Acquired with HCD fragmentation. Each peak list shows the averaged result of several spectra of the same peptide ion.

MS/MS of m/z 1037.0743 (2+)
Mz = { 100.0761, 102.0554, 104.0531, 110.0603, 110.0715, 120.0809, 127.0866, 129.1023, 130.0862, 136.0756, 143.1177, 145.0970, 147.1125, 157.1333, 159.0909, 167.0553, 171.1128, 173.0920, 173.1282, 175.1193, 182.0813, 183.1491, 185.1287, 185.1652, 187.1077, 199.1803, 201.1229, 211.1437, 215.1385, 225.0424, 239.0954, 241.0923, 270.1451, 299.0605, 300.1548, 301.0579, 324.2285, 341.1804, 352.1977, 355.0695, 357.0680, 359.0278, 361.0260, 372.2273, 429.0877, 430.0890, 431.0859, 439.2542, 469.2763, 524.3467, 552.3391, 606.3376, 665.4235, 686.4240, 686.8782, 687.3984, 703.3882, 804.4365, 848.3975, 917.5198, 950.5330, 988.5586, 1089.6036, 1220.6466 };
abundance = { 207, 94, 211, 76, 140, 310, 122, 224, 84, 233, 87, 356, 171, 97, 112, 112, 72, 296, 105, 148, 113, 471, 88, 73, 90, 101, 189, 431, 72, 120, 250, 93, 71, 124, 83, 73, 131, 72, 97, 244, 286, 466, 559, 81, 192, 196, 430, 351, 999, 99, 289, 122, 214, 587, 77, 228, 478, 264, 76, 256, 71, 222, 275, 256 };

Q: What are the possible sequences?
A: ATPLLDLIM(+15.99)TALTPHPPQK (99%)

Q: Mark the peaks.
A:
imm M	104.0531
imm H	110.0715
y1-H2O	129.1023
y1-NH3	130.0862
a2	145.0970
y1	147.1125
b2	173.0920
b3	270.1451
int(PLL)	324.2285
y3	372.2273
int(PLLD)	439.2542
y4	469.2763
int(PLLDL)	552.3391
y5	606.3376
int(PLLDLI)	665.4235
y6	703.3882
y7	804.4365
y8	917.5198
y9	988.5586
y10	1089.6036

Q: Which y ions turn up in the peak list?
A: y1, y3, y4, y5, y6, y7, y8, y9 and y10.

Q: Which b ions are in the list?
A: b2 and b3.

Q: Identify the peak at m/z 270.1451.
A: Peak m/z 270.1451 -> b3: the first 3 residues (ATP), charge 1+.